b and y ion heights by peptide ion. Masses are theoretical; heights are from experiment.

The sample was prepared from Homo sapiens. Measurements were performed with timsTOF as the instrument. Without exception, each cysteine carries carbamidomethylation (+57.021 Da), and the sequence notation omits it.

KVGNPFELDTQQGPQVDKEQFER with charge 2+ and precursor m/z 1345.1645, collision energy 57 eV
m/z = 451.23 | rel = 1.00 | id = y3; m/z = 496.29 | rel = 0.14 | id = b5; m/z = 772.40 | rel = 0.61 | id = b7; m/z = 836.43 | rel = 0.30 | id = y6; m/z = 1000.51 | rel = 0.73 | id = b9; m/z = 1332.65 | rel = 0.17 | id = y11

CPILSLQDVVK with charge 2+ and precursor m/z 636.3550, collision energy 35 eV
m/z = 246.18 | rel = 0.46 | id = y2; m/z = 371.17 | rel = 1.00 | id = b3; m/z = 460.28 | rel = 0.79 | id = y4; m/z = 484.26 | rel = 0.54 | id = b4; m/z = 571.29 | rel = 0.19 | id = b5; m/z = 588.34 | rel = 0.78 | id = y5; m/z = 684.37 | rel = 0.37 | id = b6; m/z = 701.42 | rel = 0.42 | id = y6
m/z = 788.45 | rel = 0.51 | id = y7; m/z = 901.54 | rel = 0.94 | id = y8; m/z = 927.46 | rel = 0.40 | id = b8; m/z = 1014.62 | rel = 0.38 | id = y9; m/z = 1026.53 | rel = 0.20 | id = b9; m/z = 1111.67 | rel = 0.53 | id = y10

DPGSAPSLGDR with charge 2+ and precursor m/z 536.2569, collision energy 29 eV
m/z = 347.17 | rel = 0.14 | id = y3; m/z = 357.14 | rel = 0.28 | id = b4; m/z = 460.25 | rel = 0.15 | id = y4; m/z = 547.28 | rel = 0.12 | id = y5; m/z = 644.34 | rel = 1.00 | id = y6; m/z = 715.37 | rel = 0.12 | id = y7; m/z = 782.37 | rel = 0.08 | id = b9; m/z = 802.41 | rel = 0.12 | id = y8
m/z = 859.43 | rel = 0.12 | id = y9

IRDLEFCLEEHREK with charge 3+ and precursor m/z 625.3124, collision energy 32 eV
m/z = 270.19 | rel = 0.37 | id = b2; m/z = 414.20 | rel = 1.00 | id = y6²⁺; m/z = 467.73 | rel = 0.56 | id = b7²⁺; m/z = 498.30 | rel = 0.21 | id = b4; m/z = 569.32 | rel = 0.30 | id = y4; m/z = 627.35 | rel = 0.52 | id = b5; m/z = 698.36 | rel = 0.48 | id = y5; m/z = 721.84 | rel = 0.06 | id = b11²⁺
m/z = 774.41 | rel = 0.36 | id = b6; m/z = 827.40 | rel = 0.20 | id = y6; m/z = 934.45 | rel = 0.28 | id = b7; m/z = 940.48 | rel = 0.22 | id = y7; m/z = 1047.53 | rel = 0.06 | id = b8; m/z = 1100.52 | rel = 0.25 | id = y8; m/z = 1305.61 | rel = 0.19 | id = b10

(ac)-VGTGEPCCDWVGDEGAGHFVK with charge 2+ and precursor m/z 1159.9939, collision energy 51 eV
m/z = 357.18 | rel = 0.07 | id = b4; m/z = 393.25 | rel = 0.64 | id = y3; m/z = 530.31 | rel = 0.95 | id = y4; m/z = 587.33 | rel = 0.60 | id = y5; m/z = 658.37 | rel = 0.62 | id = y6; m/z = 715.39 | rel = 0.76 | id = y7; m/z = 844.43 | rel = 1.00 | id = y8; m/z = 959.46 | rel = 0.31 | id = y9
m/z = 1016.48 | rel = 0.55 | id = y10; m/z = 1115.55 | rel = 0.26 | id = y11; m/z = 1303.51 | rel = 0.62 | id = b11; m/z = 1416.65 | rel = 0.38 | id = y13

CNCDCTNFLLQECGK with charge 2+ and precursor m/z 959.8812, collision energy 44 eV
m/z = 275.08 | rel = 1.00 | id = b2; m/z = 493.21 | rel = 0.67 | id = y4; m/z = 550.14 | rel = 0.31 | id = b4; m/z = 621.27 | rel = 0.66 | id = y5; m/z = 710.17 | rel = 0.29 | id = b5; m/z = 734.35 | rel = 0.39 | id = y6; m/z = 847.43 | rel = 0.39 | id = y7; m/z = 1209.59 | rel = 0.51 | id = y10